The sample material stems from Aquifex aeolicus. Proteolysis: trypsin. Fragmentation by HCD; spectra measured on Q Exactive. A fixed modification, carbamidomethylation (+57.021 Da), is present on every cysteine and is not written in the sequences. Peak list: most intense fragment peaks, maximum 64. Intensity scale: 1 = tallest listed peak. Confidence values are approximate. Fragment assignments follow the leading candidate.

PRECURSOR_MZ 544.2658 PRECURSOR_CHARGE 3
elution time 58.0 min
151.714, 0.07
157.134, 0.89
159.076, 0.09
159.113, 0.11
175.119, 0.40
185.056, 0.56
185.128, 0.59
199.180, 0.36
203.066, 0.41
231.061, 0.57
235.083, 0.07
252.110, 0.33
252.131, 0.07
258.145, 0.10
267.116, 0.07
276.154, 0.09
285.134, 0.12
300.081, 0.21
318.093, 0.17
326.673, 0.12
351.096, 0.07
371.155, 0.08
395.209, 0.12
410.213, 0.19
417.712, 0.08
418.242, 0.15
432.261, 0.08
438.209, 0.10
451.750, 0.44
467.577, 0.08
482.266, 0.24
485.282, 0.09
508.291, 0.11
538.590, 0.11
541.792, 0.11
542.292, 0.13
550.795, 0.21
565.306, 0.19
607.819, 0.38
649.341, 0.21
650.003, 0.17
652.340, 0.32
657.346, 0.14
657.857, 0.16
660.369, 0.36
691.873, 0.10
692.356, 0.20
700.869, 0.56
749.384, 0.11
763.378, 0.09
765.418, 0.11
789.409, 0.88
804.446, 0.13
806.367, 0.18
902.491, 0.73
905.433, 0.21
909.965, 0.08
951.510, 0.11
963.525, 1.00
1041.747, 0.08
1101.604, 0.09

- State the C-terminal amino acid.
  Residue: arginine (R).

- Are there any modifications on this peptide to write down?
  No, nothing to report.

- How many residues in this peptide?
  Its length is 14 residues.

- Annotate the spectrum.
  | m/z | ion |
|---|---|
| 175.119 | y1 +R |
| 418.242 | y3 +KD |
| 565.306 | y4 +F |
| 652.340 | y5 +S |
| 326.673 | y5²⁺ |
| 765.418 | y6 +L |
| 963.525 | y8 +PT |
| 482.266 | y8²⁺ |
| 550.795 | y9²⁺ +H |
| 607.819 | y10²⁺ +N |
| 657.346 | y11²⁺ +V |
| 700.869 | y12²⁺ +S |
| 467.577 | y12³⁺ |
| 231.061 | b2 +DD |
| 318.093 | b3 +S |
| 541.792 | y9-H2O²⁺ |
| 691.873 | y12-H2O²⁺ |
| 692.356 | y12-NH3²⁺ |
| 749.384 | y13-H2O²⁺ |
| 300.081 | b3-H2O |
| 203.066 | a2 |
| 538.590 | precursor-NH3³⁺ |
| 252.110 | internal NH |
| 438.209 | internal SVNH |
| 542.292 | y9-H2O²⁺ M+1 |

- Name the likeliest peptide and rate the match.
  DDSVNHPTLSFKDR (0.99)